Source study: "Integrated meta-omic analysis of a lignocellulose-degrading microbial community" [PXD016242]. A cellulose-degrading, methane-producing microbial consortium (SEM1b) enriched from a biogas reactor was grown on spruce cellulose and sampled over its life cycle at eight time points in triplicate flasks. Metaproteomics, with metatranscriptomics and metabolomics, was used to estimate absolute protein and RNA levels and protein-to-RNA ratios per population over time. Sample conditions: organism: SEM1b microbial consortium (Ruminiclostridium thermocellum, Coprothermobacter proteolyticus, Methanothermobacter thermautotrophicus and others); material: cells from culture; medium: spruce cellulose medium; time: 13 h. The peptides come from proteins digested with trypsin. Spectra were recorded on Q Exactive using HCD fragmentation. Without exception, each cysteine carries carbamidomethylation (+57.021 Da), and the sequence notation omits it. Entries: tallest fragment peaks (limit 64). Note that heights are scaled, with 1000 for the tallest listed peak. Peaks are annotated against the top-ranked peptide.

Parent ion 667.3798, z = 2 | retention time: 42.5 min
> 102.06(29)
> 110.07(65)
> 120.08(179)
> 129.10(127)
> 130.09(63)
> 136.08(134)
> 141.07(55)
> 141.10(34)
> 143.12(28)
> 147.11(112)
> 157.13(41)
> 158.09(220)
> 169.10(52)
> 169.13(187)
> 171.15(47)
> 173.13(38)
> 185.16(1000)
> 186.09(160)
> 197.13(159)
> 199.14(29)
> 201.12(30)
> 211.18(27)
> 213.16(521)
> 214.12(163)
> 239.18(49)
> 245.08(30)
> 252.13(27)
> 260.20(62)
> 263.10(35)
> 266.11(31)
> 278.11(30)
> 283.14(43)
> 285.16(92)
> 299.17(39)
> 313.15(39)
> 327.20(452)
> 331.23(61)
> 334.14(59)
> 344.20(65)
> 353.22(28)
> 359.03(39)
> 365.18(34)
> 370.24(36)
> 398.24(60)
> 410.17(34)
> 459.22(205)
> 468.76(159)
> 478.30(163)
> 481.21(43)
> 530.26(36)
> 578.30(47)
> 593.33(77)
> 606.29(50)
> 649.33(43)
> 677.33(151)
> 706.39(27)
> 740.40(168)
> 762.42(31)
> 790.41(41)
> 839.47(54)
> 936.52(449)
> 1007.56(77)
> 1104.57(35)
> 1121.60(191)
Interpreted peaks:
120.08 → Imm-F
129.10 → y1-18
130.09 → y1-17
141.10 → int AP-28
147.11 → y1
158.09 → int NA-28
169.10 → int AP
169.13 → int PV-28
185.16 → a2
186.09 → int NA
197.13 → int PV
213.16 → b2
214.12 → int VN
260.20 → y2
263.10 → int FD
283.14 → int NAP
285.16 → int VNA
327.20 → b3
331.23 → y3
334.14 → int DFA
344.20 → int PVF
370.24 → a4
398.24 → b4
410.17 → int FDF
459.22 → int PVFD
468.76 → y8^2
478.30 → y4
481.21 → int FDFA
593.33 → y5
606.29 → int PVFDF
677.33 → int PVFDFA
740.40 → y6
839.47 → y7
936.52 → y8
1007.56 → y9
1104.57 → y10-17
1121.60 → y10
Likeliest peptide: IVNAPVFDFALK
Estimated confidence: firm, 99%
Elemental formula: C65H100N14O16; Calculated mass: 1332.7442 Da; Mass error: +0.7 ppm; Intensity explained: 84%; Cleavages seen: 10 of 11; Protein match: nicotinate phosphoribosyltransferase (pncB, B5Y9D9); Residues: 289-300; Observed mass: 1332.745 Da; Order not fixed by the main ion series: I1-V2